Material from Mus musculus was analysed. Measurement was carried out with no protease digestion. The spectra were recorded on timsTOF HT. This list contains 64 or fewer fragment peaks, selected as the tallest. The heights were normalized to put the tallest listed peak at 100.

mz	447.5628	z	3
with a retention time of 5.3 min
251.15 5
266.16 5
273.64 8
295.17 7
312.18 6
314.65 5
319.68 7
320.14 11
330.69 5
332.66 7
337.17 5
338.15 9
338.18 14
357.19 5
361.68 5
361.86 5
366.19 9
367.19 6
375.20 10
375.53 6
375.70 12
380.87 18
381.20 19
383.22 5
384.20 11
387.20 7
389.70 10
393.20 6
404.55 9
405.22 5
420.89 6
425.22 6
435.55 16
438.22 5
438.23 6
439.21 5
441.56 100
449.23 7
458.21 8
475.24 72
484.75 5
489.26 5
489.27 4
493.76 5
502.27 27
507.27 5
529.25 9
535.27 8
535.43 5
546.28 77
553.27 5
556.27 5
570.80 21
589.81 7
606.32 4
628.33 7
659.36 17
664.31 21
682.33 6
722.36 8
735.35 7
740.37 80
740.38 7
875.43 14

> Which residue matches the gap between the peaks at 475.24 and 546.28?
It works out to 71.04, which fits alanine (A) (residue mass 71.04).

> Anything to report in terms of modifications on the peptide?
No, none to report.

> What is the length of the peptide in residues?
Number of residues: 11.

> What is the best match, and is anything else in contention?
* EAHKSEIAHRY (prob. 99%)

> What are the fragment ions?
mz,ion
338.18,y(2)
475.24,y(3)
546.28,y(4)
273.64,y(4)^2
659.36,y(5)
875.43,y(7)
438.22,y(7)^2
502.27,y(8)^2
570.80,y(9)^2
380.87,y(9)^3
606.32,y(10)^2
338.15,b(3)
553.27,b(5)
458.21,y(3)-17
529.25,y(4)-17
493.76,y(8)-17^2
320.14,b(3)-18
535.27,b(5)-18
664.31,b(6)-18
332.66,b(6)-18^2
389.70,b(7)-17^2
425.22,b(8)-17^2
441.56,p-18^3
381.20,y(9)^3 isotope